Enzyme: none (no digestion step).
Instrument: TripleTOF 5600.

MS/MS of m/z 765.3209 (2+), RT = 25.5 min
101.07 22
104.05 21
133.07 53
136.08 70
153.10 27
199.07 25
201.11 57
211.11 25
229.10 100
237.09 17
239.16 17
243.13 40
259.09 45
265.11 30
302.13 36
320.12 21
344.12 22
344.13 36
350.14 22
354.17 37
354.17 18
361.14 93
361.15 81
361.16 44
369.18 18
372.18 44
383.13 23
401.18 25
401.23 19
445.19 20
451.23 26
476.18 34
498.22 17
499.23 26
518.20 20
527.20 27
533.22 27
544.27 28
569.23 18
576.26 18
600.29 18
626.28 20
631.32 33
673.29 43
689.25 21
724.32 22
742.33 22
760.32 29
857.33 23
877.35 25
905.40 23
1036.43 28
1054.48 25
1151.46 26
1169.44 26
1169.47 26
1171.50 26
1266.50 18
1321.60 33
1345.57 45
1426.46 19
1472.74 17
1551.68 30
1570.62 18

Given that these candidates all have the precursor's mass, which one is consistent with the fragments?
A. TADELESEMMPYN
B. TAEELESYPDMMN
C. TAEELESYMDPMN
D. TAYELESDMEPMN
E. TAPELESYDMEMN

Answer: C

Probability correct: 99%
Peaks accounted for: 104.05: imm(M) | 133.07: y1 | 136.08: imm(Y) | 302.13: b3 | 344.13: y3-17 | 354.17: internal-EEL-18 | 361.15: y3 | 372.18: internal-EEL | 476.18: y4 | 544.27: b5 | 673.29: b6 | 742.33: b7-18 | 760.32: b7 | 857.33: y7 | 905.40: b8-18 | 1036.43: b9-18 | 1054.48: b9 | 1151.46: b10-18 | 1169.47: b10 | 1266.50: b11